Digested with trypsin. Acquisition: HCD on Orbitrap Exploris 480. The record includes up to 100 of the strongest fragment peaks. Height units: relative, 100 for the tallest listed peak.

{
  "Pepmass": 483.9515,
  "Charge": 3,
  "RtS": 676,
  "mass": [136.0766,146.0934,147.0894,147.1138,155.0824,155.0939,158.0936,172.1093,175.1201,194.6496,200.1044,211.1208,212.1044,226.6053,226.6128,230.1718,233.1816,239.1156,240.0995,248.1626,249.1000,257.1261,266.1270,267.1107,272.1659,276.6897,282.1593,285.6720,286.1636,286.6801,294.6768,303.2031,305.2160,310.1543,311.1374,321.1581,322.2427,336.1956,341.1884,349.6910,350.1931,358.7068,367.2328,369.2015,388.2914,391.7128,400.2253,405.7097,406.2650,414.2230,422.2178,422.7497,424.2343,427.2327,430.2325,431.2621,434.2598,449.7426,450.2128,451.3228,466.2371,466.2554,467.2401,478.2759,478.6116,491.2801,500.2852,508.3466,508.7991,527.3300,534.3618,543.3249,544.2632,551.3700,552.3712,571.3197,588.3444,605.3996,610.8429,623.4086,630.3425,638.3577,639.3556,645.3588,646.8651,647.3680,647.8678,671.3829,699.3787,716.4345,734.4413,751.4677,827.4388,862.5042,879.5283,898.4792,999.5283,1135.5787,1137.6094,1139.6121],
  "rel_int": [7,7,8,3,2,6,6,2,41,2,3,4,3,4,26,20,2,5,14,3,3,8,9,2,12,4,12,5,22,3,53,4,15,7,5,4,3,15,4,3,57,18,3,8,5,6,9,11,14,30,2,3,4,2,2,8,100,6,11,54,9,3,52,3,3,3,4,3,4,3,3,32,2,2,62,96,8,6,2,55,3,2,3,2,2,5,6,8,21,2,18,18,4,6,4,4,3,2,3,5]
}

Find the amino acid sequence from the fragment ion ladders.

Precursor neutral mass is 1448.833 Da (m/z 483.9515, charge state 3+).

y ladder (C-terminus first), start = water + proton (19.018):
y1 451.3228: +432.3050 = K(+304.21)
y2 552.3712: +101.0484 = T
y3 623.4086: +71.0374 = A
y4 751.4677: +128.0591 = Q
y5 879.5283: +128.0606 = Q
Step from the final y ion to the whole peptide (MH+): 570.31 = a gap that fits E + H, after taking off the terminal +304.21 (order open)

b-ion series, N-terminus onward, starting at 1.007 (a proton):
b1 434.2598: +433.2525 = E with the terminal +304.21
b2 571.3197: +137.0599 = H
b3 699.3787: +128.0590 = Q
b4 827.4388: +128.0601 = Q
b5 898.4792: +71.0404 = A
b6 999.5283: +101.0491 = T
End of the b ladder to MH+ - H2O: 432.30 = K(+304.21)

(tmtpro)-EHQQATK(tmtpro) is the matched peptide, and its calculated mass is 1448.823 Da.

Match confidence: 0.99
Peaks accounted for: 172.1093: internal-QA-CO, 200.1044: internal-QA, 257.1261: internal-QQ, 266.1270: internal-HQ, 276.6897: y2++, 286.1636: b2++, 303.2031: y3-H2O++, 305.2160: intact tag, 341.1884: b3-H2O++, 350.1931: b3++, 367.2328: y4-H2O++, 405.7097: b4-NH3++, 406.2650: a1, 414.2230: b4++, 431.2621: y5-H2O++, 434.2598: b1, 449.7426: b5++, 451.3228: y1, 478.2759: p-NH3+++, 478.6116: p-NH3+++ isotope, 500.2852: y6-NH3++, 508.7991: y6++, 534.3618: y2-H2O, 543.3249: a2, 552.3712: y2, 571.3197: b2, 605.3996: y3-H2O, 623.4086: y3, 671.3829: a3, 699.3787: b3, 734.4413: y4-NH3, 751.4677: y4, 827.4388: b4, 862.5042: y5-NH3, 879.5283: y5, 898.4792: b5, 999.5283: b6